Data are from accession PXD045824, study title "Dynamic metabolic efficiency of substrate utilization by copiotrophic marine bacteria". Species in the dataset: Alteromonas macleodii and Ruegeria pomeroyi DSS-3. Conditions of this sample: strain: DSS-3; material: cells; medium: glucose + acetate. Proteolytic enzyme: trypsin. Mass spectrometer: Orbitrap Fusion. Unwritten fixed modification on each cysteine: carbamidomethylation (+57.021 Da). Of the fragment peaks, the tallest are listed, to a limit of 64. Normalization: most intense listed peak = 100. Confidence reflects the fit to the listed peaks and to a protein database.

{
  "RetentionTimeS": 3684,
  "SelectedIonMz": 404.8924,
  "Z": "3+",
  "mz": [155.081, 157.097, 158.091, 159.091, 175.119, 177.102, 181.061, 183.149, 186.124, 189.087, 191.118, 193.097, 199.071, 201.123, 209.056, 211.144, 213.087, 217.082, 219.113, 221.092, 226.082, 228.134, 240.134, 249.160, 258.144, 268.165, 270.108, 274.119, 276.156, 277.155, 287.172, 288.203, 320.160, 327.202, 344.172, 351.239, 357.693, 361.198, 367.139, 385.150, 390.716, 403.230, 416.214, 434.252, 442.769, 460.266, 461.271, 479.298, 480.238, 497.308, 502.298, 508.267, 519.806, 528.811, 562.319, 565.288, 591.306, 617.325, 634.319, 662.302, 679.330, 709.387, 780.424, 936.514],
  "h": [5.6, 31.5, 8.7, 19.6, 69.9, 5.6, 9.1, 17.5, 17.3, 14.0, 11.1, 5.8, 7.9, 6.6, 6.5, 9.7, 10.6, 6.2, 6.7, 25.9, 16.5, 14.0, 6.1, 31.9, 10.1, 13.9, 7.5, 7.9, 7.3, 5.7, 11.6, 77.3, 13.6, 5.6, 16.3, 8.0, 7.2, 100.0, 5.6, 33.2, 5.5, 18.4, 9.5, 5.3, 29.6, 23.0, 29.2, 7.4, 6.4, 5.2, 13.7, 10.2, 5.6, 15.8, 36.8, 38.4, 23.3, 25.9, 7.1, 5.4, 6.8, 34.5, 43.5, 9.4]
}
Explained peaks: a2 = 249.160, y2-H2O = 258.144, y2 = 276.156, b2 = 277.155, y7²⁺ = 390.716, y4 = 461.271, y5 = 562.319, y6 = 709.387, y7 = 780.424, y9 = 936.514
Putative peptide: IYGVAFTGKEK 99%
Mods: none
Mass error: +0.3 ppm
Bond coverage: 6 of 10
Protein: Threonine--tRNA ligase (thrS, Q5LTX8)
Position in protein: 222-232
Likely also present: KTPLGPDVDLR/3 at m/z 404.23, with y1 = 175.119, y2 = 288.203, b3 = 327.202, y3 = 403.230, b5 = 497.308, y4 = 502.298, y5 = 617.325